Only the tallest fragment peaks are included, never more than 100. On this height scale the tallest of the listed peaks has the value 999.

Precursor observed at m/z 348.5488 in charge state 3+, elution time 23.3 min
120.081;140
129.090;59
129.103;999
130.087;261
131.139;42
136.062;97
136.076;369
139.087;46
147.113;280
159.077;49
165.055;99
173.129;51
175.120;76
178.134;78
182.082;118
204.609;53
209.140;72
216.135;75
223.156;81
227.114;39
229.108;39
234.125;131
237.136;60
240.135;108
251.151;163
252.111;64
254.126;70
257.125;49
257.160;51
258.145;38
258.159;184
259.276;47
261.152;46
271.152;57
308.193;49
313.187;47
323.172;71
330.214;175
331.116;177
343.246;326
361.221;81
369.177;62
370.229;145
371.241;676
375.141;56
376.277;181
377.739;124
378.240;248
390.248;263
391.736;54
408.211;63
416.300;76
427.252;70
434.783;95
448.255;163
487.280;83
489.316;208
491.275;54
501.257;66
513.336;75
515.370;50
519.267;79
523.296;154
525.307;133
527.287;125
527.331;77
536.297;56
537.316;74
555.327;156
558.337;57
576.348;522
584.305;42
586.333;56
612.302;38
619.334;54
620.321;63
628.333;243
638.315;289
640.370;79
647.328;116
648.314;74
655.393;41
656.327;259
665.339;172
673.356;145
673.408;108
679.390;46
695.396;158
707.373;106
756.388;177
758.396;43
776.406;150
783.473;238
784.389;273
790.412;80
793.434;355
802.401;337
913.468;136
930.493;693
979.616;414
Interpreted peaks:
  147.113 y1 +K
  390.248 y3 +SR
  489.316 y4 +V
  576.348 y5 +S
  673.408 y6 +P
  258.159 b2 +RT
  371.241 b3 +L
  555.327 b5 +PS
  129.103 y1-H2O
  130.087 y1-NH3
  558.337 y5-H2O
  655.393 y6-H2O
  537.316 b5-H2O
  343.246 a3
  527.331 a5
Peptide call: RTLPSVSRK (very strong)
Molecular formula: C44H82N16O13
Theoretical neutral mass: 1042.6247 Da
Mass error: -0.1 ppm
Share of listed intensity explained: 30%
Bonds covered: 6 of 8
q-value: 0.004
Order not shown by the fragments: R1-T2, S7-R8

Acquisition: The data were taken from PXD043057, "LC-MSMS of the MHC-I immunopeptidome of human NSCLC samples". The sample material stems from Homo sapiens. The peptides were measured without protease digestion. What were the spectra measured on? orbitrap.